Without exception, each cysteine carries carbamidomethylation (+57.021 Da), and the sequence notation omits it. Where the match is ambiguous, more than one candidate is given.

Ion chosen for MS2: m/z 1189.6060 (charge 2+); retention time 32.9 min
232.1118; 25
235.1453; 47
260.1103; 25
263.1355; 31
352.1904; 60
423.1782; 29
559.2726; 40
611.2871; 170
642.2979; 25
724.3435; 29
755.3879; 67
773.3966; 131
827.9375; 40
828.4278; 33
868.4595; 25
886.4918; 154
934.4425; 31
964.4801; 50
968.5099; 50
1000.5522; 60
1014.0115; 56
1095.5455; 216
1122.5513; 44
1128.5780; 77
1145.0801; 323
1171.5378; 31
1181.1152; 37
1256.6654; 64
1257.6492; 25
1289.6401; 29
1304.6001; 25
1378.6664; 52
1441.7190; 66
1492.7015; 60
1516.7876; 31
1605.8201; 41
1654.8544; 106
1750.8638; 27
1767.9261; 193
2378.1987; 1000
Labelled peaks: y3 +YVA (352.1904), y5 +CV (611.2871), y10 (1122.5513), y12 +QQ (1378.6664), y13 +N (1492.7015), y14 +L (1605.8201), b6 (559.2726), b8 +TI (773.3966), b9 +L (886.4918), b11 +NQ (1128.5780), b12 +Q (1256.6654), b14 +GQ (1441.7190), b16 +NV (1654.8544), b17 +I (1767.9261), b7-H2O (642.2979), b8-H2O (755.3879), b17-NH3 (1750.8638), precursor (2378.1987)
Possible peptides:
  TAVATDTILNQQGQNVICVYVA (90%)
PTMs: only the fixed ones
Theoretical neutral mass: 2377.1948 Da
Backbone bonds with an ion: 10 of 21
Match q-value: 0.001
Order not shown by the fragments: T1-D6, T7-I8, G13-Q14, N15-V16, C18-V19, Y20-A22

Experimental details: Organism(s): Arabidopsis thaliana. Protease: trypsin. The experiment used TripleTOF 5600 as its mass spectrometer.